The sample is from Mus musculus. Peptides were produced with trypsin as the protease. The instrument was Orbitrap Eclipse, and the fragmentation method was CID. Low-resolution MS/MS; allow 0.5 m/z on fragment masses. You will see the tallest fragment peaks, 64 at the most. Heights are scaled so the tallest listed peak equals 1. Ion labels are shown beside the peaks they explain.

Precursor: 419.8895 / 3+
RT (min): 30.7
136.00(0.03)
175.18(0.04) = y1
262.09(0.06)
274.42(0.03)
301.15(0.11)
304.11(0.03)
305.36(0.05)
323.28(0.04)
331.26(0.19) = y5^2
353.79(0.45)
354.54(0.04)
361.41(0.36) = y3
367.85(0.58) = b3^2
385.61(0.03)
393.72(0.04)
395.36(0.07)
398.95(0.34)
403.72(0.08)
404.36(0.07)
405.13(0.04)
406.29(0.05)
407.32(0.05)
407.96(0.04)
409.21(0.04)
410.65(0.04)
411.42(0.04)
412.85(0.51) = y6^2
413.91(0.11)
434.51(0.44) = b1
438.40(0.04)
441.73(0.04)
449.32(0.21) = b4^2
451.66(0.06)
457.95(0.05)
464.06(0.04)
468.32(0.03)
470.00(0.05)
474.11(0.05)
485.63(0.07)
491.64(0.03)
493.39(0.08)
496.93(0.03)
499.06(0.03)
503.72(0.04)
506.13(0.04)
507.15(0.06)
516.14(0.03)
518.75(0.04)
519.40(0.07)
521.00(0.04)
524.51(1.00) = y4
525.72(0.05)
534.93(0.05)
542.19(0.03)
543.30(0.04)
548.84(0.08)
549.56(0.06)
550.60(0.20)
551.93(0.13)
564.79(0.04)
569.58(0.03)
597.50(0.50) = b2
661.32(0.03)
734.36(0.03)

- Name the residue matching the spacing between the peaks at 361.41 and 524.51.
  The gap amounts to 163.10; the matching residue is tyrosine (Y) at residue mass 163.06.

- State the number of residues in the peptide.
  It contains 7 residues.

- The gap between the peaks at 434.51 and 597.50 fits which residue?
  The two peaks differ by 162.99; this matches tyrosine (Y), residue mass 163.06.

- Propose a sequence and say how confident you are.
  * (tmtpro)-EYHYVSR, probability 0.99

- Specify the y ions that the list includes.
  y1, y3, y4, y5 and y6.